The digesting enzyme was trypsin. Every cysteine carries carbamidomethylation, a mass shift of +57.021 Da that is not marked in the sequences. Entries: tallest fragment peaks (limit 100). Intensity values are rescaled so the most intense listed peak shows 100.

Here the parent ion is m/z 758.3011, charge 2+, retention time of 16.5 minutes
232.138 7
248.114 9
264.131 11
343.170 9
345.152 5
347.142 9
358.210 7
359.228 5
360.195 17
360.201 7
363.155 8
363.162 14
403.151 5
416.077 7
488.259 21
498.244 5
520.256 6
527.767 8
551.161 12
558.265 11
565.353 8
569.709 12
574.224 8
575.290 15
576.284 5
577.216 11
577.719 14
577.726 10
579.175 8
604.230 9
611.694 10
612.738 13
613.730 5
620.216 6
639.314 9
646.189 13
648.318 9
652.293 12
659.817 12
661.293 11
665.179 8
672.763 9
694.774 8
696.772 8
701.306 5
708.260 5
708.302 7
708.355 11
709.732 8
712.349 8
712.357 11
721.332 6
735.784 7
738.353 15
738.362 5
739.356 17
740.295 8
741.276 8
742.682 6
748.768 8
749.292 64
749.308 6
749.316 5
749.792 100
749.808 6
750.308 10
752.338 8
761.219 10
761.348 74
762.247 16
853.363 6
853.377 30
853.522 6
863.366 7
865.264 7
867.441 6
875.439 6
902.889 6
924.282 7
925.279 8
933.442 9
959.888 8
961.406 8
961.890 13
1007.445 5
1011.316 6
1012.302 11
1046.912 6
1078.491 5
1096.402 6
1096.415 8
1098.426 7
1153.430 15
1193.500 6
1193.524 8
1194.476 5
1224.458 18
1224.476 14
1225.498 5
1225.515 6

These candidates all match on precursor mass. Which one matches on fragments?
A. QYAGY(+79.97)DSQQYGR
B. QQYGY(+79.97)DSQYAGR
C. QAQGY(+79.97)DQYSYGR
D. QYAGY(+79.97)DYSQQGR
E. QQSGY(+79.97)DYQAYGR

D
Per candidate, the matched b and y ions number 10 for A, 2 for B, 1 for C, 12 for D and 1 for E.

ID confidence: almost certain
Interpreted peaks: [(749.79, "parent-NH3²⁺"), (749.29, "parent-H2O²⁺"), (853.38, "y7"), (488.26, "y4"), (738.35, "y6"), (575.29, "y5"), (1153.43, "y9"), (1224.48, "y10"), (577.72, "y9²⁺ 13C"), (363.16, "b3"), (612.74, "y10²⁺"), (646.19, "b5-NH3"), (264.13, "a2"), (558.27, "y5-NH3"), (577.22, "y9²⁺"), (761.22, "b6-NH3"), (604.23, "y10-NH3²⁺"), (343.17, "y3-NH3"), (925.28, "b7-NH3 13C"), (1096.42, "y8"), (924.28, "b7-NH3"), (360.20, "y3"), (232.14, "y2"), (1011.32, "b8-NH3"), (721.33, "y6-NH3"), (345.15, "b3-H2O")]